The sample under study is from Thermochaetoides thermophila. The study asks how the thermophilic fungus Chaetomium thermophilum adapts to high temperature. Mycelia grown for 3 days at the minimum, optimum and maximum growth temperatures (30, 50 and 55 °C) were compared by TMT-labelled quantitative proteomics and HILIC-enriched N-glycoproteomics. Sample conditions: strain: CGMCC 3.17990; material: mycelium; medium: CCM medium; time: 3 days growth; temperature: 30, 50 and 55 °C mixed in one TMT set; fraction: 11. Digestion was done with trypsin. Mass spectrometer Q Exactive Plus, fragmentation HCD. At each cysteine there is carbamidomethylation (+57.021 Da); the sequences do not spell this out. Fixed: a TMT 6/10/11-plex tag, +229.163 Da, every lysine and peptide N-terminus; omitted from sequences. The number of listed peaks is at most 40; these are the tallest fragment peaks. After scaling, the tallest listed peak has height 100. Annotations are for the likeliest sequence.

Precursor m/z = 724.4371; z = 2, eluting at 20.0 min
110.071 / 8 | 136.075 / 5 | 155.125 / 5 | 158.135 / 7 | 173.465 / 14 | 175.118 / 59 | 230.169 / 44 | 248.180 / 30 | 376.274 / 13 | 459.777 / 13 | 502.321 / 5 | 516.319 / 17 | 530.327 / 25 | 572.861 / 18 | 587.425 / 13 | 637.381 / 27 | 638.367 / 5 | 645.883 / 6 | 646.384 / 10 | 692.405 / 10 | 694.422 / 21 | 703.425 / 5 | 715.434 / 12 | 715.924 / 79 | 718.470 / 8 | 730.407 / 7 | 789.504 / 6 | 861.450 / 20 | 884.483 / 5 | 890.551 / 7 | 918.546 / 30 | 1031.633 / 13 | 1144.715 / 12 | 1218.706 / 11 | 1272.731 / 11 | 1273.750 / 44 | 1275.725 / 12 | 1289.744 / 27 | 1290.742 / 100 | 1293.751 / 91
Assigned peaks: y1 +R 175.12 | y4 +LLE 530.33 | y6 +AE 730.41 | y7 +M 861.45 | b1 +K 587.43 | b2 +M 718.47 | b3 +A 789.50 | b4 +E 918.55 | b4(2+) 459.78 | b5 +L 1031.63 | b5(2+) 516.32 | b6 +L 1144.72 | b6(2+) 572.86 | b7 +E 1273.75 | b7(2+) 637.38 | a4 890.55 | precursor-H2O(2+) 715.43 | precursor-NH3(2+) 715.92 | whole tag 230.17
Sequence: KMAELLER
How sure: 0.99
Modified residues: only the fixed ones | Cleavages seen: 7 of 7 | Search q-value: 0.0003 | Taxon: Chaetomium thermophilum | Precursor neutral mass: 1446.860 Da